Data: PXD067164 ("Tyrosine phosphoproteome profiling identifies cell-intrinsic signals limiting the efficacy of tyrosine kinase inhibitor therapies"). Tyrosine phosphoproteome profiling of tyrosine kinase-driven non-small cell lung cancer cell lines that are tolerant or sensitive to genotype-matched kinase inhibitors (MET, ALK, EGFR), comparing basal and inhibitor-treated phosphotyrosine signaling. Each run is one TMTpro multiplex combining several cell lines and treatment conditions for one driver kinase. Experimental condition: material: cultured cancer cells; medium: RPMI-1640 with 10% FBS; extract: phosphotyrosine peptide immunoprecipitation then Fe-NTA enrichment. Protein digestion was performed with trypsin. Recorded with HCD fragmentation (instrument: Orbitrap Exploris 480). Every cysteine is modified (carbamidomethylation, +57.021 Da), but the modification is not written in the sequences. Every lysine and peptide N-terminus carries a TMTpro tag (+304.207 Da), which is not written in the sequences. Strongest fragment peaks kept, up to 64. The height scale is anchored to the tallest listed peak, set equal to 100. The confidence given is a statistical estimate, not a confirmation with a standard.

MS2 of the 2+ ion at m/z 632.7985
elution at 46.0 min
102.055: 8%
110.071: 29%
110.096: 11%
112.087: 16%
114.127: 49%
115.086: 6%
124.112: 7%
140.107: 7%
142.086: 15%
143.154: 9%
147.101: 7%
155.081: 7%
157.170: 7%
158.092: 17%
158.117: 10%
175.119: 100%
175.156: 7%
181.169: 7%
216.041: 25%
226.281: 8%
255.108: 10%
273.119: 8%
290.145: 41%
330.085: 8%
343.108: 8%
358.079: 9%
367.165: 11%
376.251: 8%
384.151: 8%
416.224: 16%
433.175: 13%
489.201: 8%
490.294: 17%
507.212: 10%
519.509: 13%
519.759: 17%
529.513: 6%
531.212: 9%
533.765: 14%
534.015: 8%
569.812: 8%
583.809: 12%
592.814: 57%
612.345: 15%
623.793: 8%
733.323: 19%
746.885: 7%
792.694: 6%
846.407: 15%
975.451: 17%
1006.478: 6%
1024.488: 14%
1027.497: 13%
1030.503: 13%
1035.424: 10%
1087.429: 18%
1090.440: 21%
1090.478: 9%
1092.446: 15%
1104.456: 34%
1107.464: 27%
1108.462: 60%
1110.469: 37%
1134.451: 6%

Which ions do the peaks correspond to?
175.119,y1
290.145,y2
216.041,immonium Y(ph)
733.323,b3
158.092,y1-NH3
975.451,b5
490.294,b2
112.087,immonium R-NH3
846.407,b4
583.809,parent-H3PO4^2
1090.478,b6
623.793,parent-H2O^2
273.119,y2-NH3
376.251,b1
102.055,immonium E

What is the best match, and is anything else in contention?
* ANY[Phospho]LEDR 99%

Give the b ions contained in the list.
b1, b2, b3, b4, b5 and b6.